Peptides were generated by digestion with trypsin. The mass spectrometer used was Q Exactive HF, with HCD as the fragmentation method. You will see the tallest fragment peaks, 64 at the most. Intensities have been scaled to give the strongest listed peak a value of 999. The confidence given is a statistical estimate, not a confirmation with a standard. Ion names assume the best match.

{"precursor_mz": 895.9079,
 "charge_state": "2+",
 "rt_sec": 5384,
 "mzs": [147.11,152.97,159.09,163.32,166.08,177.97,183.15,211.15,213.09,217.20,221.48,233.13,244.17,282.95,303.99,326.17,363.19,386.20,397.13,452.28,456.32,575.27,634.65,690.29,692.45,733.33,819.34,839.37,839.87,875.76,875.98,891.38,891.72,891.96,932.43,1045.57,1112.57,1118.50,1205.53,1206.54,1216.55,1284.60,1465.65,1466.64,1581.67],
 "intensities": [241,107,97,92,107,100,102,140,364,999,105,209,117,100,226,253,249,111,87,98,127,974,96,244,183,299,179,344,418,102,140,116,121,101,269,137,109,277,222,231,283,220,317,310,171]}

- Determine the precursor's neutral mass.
  Subtract 1.00728 from the m/z and multiply the result by 2: 1789.801 Da.

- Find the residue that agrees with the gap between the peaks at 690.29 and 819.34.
  Subtraction gives 129.05, which matches the residue mass of glutamate (E) (129.04).

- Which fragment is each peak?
  147.11 → y1
363.19 → y3
575.27 → y5
690.29 → y6
819.34 → y7
932.43 → y8
1118.50 → y9
1205.53 → y10
1465.65 → y12
733.33 → y12^2
839.37 → y14^2
211.15 → b2
326.17 → b3
1216.55 → b10
183.15 → a2
213.09 → PD internal
159.09 → W immonium
839.87 → y14^2+i
1206.54 → y10+i

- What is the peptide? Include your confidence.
  1. IPDPYSWLEDPDSEK (prob. 0.99)

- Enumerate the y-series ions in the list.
  y1, y3, y5, y6, y7, y8, y9, y10, y12 and y14.

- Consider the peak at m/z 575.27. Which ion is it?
  m/z 575.27 is y5: the last 5 residues (PDSEK), charge 1+.